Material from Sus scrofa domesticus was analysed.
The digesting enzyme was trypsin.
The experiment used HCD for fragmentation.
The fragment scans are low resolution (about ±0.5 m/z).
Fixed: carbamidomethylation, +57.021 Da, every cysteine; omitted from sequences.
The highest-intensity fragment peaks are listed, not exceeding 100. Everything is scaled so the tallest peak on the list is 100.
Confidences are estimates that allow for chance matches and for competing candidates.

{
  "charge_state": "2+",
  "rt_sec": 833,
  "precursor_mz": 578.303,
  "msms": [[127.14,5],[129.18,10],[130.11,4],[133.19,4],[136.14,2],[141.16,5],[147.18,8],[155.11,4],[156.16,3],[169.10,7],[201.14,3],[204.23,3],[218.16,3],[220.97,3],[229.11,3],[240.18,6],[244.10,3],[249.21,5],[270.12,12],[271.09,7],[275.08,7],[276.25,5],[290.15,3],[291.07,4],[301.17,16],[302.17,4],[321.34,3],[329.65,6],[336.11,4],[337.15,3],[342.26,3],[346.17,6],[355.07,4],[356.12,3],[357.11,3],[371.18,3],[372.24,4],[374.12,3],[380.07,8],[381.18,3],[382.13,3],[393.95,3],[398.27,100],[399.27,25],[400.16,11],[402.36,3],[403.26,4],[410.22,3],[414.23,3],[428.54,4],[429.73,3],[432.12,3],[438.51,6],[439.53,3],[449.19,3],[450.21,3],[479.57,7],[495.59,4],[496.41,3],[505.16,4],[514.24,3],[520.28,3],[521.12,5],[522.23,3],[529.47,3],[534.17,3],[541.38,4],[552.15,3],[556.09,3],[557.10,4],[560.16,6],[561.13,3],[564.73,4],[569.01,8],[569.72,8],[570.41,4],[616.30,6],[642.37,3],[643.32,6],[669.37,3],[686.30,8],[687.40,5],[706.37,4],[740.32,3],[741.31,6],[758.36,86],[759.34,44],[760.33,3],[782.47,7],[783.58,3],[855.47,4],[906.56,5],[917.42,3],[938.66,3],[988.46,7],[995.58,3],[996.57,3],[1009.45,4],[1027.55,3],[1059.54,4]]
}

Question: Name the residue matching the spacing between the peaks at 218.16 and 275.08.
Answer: The two peaks differ by 56.92; this matches glycine (G), residue mass 57.02.

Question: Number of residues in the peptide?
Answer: It contains 11 residues.

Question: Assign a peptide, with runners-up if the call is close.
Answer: CGGVLRDPPGK [99%]

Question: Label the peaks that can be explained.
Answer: y1-H2O 129.18 | y1 147.18 | y2 204.23 | b2 218.16 | b3 275.08 | y3 301.17 | a4 346.17 | b4 374.12 | y4 398.27 | y4 M+1 399.27 | b6 643.32 | y6 669.37 | b7-H2O 740.32 | b7-NH3 741.31 | b7 758.36 | b7 M+1 759.34 | y7 782.47 | y7 M+1 783.58 | b8 855.47 | y10 995.58 | b10 1009.45

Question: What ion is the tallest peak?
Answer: The signal at m/z 398.27 is annotated y4: the last 4 residues (PPGK), charge 1+.

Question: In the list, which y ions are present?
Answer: y1, y2, y3, y4, y6, y7 and y10.

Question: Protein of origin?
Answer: Carbohydrate-binding protein AWN (P26776), residues 29 to 39; it is shared, with other genes numbering 12.

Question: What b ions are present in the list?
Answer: b2, b3, b4, b6, b7, b8 and b10.